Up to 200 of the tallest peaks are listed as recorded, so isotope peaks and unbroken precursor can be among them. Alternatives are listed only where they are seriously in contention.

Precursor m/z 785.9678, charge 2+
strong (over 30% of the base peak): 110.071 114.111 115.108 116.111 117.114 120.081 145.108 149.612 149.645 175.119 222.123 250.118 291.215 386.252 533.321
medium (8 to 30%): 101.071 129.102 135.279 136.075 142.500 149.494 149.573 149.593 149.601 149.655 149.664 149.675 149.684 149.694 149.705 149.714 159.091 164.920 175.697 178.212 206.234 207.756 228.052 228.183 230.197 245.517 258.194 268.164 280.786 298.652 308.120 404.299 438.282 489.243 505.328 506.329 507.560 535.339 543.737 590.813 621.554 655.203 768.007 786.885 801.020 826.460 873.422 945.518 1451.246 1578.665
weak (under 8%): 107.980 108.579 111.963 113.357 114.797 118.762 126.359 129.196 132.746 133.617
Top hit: (+144.10)-IQFLVYQMLK(+144.10)
Probability: 0.99
Other possibilities: none
Molecular formula: C70[13C]6H123N15[15N]2O16S; Calculated monoisotopic mass: 1569.9196 Da; Precursor error: +0.9 ppm; Explained intensity: 45%; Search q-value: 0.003; Protein: Mitogen-activated protein kinase 12 (Mapk12, O08911); Residues: 130-139; Protein's organism: Mus musculus; Observed mass: 1569.921 Da; Order not shown by the fragments: L4-V5, Y6-Q7
Peak identities: 101.071 -> Imm-Q, 114.111 -> reporter, 115.108 -> reporter, 116.111 -> reporter, 117.114 -> reporter, 120.081 -> Imm-F, 136.075 -> Imm-Y, 145.108 -> intact tag, 230.197 -> a1, 258.194 -> b1, 291.215 -> y1, 386.252 -> b2, 404.299 -> y2, 505.328 -> a3, 533.321 -> b3, 535.339 -> y3, 826.460 -> y5

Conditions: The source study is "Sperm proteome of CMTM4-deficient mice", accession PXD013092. The sample was prepared from Mus musculus. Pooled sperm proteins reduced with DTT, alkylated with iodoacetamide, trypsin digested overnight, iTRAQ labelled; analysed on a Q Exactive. Recorded for this sample: material: sperm; itraq mix: Cmtm4 knockout and wild type. The peptides come from proteins digested with trypsin. Spectra were acquired on Q Exactive.